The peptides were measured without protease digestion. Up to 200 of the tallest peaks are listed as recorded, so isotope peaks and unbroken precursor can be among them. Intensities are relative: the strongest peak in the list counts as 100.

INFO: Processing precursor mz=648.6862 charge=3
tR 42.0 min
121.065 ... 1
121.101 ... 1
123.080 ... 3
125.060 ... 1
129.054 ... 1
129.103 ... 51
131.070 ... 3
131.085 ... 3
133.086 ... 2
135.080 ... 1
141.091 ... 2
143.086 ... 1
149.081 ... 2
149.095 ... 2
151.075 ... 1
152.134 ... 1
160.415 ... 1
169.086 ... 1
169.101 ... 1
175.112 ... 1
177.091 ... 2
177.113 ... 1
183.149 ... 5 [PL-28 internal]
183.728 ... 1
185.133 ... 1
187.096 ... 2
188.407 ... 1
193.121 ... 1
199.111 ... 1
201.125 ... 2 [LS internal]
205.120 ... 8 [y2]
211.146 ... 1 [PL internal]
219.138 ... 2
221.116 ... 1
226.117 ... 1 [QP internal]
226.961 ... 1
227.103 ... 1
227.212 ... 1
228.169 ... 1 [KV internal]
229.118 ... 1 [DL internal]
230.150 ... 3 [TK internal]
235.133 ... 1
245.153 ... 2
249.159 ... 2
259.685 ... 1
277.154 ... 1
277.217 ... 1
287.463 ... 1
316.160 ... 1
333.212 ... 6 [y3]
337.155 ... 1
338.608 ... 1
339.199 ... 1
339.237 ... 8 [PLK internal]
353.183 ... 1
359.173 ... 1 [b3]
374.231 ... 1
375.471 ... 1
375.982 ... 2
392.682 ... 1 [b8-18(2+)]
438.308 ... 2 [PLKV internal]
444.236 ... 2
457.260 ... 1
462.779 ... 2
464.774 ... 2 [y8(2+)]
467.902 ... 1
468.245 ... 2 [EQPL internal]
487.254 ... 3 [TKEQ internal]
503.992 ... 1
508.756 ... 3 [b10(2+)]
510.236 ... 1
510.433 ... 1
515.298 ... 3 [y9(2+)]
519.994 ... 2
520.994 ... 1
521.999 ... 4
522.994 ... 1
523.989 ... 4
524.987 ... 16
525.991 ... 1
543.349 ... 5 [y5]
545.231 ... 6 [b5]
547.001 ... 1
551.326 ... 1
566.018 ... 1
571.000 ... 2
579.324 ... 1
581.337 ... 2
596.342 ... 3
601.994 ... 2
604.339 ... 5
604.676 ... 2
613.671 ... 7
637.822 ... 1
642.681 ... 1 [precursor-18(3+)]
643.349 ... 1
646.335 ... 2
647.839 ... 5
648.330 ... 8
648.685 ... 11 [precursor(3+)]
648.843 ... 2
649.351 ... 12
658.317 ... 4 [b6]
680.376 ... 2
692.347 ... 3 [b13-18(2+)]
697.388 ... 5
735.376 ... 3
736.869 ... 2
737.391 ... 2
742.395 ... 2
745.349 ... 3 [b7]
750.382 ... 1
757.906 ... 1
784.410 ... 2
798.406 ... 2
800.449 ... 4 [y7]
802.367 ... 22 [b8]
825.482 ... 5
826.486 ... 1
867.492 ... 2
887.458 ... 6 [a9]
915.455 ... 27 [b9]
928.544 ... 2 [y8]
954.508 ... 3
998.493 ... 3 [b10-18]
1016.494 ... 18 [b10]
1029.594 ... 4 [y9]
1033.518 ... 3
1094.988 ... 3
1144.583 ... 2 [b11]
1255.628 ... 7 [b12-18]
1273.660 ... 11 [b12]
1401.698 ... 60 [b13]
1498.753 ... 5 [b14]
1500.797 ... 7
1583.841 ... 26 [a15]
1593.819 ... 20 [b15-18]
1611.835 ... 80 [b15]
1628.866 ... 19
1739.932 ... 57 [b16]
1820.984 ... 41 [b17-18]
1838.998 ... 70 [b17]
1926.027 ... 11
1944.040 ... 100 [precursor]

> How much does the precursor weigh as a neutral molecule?
Result 1943.037 Da; calc: (m/z − 1.00728) × 3.

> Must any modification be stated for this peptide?
No, none to report.

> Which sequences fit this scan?
SDRADLSGITKEQPLKVS
Confidence: 0.99

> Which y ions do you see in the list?
y2, y3, y5, y7, y8 and y9.

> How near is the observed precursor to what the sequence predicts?
Using the theoretical m/z of 648.6847, one obtains an error of +2.3 ppm.

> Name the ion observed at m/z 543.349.
The peak at m/z 543.349 comes from y5, that is, the last 5 residues (PLKVS), charge 1+.

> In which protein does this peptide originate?
Alpha-1-antiproteinase (SERPINA1, P34955, Bos taurus), residues 335 to 352.